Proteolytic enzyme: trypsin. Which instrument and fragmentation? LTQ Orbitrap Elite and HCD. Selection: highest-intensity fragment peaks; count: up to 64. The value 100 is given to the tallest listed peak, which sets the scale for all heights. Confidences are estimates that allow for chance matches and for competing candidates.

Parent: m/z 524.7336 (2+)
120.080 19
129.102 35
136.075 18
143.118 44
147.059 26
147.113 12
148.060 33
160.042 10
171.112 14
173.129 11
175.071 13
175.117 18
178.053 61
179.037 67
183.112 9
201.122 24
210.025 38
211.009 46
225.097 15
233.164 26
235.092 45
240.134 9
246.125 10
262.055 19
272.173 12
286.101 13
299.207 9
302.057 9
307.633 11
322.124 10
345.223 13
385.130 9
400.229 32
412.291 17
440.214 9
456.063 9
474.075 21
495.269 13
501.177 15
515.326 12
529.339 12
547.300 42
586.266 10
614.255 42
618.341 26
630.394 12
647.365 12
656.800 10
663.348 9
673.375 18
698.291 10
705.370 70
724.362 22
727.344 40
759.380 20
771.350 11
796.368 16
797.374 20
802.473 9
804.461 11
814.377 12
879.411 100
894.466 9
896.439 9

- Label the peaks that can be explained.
    148.060 y1 +E
  235.092 y2 +S
  322.124 y3 +S
  501.177 b4
  614.255 b5 +L
  307.633 b5++
  727.344 b6 +L
  814.377 b7 +S
  663.348 b6-CH4SO
  796.368 b7-H2O
  586.266 a5

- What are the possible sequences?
  HTM(+15.99)DLLSSE
Certainty: 99%
Lower-ranked matches: n/a